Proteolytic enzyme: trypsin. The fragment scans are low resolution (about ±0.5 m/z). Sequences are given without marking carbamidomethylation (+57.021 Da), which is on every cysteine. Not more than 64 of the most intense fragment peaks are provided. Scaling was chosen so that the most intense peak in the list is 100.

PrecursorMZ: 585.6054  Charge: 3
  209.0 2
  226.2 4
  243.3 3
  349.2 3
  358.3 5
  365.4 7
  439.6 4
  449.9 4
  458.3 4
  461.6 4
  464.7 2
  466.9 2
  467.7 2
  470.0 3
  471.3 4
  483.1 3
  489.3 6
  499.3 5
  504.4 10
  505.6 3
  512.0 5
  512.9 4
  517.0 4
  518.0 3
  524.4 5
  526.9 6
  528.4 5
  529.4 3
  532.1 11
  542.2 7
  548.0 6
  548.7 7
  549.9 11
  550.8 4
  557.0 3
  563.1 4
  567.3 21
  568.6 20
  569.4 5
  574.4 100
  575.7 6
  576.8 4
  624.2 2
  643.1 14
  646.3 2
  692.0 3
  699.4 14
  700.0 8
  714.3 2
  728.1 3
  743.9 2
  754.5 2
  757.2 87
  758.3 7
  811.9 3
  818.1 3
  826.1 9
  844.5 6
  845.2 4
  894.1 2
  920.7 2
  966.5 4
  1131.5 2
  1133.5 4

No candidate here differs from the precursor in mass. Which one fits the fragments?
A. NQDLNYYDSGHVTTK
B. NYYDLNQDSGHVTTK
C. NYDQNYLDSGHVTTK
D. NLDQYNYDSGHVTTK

A = NQDLNYYDSGHVTTK. How many b and y ions match? 11 for A, 4 for B, 4 for C and 7 for D.

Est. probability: 99%
Fragment ions: 349.2: y3 +TTK, 365.4: y7^2, 844.5: y8 +D, 504.4: y9^2 +Y, 643.1: y11^2 +NY, 699.4: y12^2 +L, 757.2: y13^2 +D, 358.3: b3 +NQD, 471.3: b4 +L, 754.5: b13^2, 567.3: y5-H2O or b5-H2O